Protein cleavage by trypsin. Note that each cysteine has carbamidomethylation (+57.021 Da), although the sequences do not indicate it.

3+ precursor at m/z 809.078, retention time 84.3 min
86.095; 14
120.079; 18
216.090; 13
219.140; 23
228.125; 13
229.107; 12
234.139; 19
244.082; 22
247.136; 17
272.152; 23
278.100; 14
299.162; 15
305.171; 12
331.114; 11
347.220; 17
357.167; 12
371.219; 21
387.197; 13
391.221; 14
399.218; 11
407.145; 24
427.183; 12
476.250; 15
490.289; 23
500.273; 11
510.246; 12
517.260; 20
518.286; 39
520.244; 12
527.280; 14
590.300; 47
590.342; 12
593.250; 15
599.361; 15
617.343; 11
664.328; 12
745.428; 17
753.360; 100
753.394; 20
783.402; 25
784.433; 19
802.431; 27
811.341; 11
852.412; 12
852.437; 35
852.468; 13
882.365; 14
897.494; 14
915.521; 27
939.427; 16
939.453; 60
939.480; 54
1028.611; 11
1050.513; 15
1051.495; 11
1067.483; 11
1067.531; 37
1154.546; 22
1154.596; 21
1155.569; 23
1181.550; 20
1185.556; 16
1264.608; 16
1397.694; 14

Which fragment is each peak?
939.480,y8
590.300,y5
518.286,b5
1067.531,y9
852.437,y7
915.521,b9
802.431,b8
407.145,internal YNE
490.289,a5
219.140,a2
272.152,internal TGL
1154.546,y10
371.219,internal TGLV
1154.596,y21-18^2+
753.394,y6
234.139,y2
784.433,b8-18
120.079,imm. F
745.428,b7
247.136,b2
347.220,y3
1264.608,y11-18
476.250,y4
599.361,b6-18
1050.513,y9-17
299.162,internal QGI
1397.694,y12
86.095,imm. L/I
897.494,b9-18
387.197,b4-18
357.167,internal IDQ
331.114,internal DQS
617.343,b6
500.273,b5-18
399.218,internal GIID
1028.611,b10

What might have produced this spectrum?
VFTGLVQGIIDQSQSVYNELSK [0.99]

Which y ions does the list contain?
y2, y3, y4, y5, y6, y7, y8, y9, y10 and y12.